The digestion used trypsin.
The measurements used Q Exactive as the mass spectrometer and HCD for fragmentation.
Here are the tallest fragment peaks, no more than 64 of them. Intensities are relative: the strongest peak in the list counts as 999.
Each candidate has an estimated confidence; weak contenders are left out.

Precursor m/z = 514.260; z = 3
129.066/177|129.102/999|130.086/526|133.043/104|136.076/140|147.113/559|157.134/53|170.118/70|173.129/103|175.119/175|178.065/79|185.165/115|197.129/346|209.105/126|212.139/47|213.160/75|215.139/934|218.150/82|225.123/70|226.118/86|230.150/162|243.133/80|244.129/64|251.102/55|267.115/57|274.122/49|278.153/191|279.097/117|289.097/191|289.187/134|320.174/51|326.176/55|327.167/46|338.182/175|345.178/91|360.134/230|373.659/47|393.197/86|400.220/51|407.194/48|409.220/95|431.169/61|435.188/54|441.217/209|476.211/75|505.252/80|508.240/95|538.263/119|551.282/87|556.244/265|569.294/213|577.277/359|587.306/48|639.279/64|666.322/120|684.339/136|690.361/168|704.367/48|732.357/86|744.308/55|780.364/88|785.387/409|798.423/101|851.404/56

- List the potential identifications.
  #1 TVHAEQNAIC[Carbamidomethyl]QAAK - 0.90

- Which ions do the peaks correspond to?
  129.102 -> y1-H2O, 130.086 -> y1-NH3, 133.043 -> immonium C(cam), 147.113 -> y1, 173.129 -> a2, 218.150 -> y2, 289.187 -> y3, 320.174 -> b3-H2O, 338.182 -> b3, 360.134 -> int C[Carbamidomethyl]QA, 400.220 -> y4-NH3, 409.220 -> b4, 431.169 -> int C[Carbamidomethyl]QAA, 538.263 -> b5, 577.277 -> y5, 666.322 -> b6, 690.361 -> y6, 780.364 -> b7, 851.404 -> b8

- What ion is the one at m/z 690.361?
  At m/z 690.361 the ion is y6, which denotes the last 6 residues (ICQAAK), charge 1+.

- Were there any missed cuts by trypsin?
  Zero.

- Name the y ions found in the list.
  y1, y2, y3, y5 and y6.

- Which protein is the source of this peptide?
  Deoxycytidylate deaminase, putative (TDE_2193, Q73KM4), residues 84 to 97.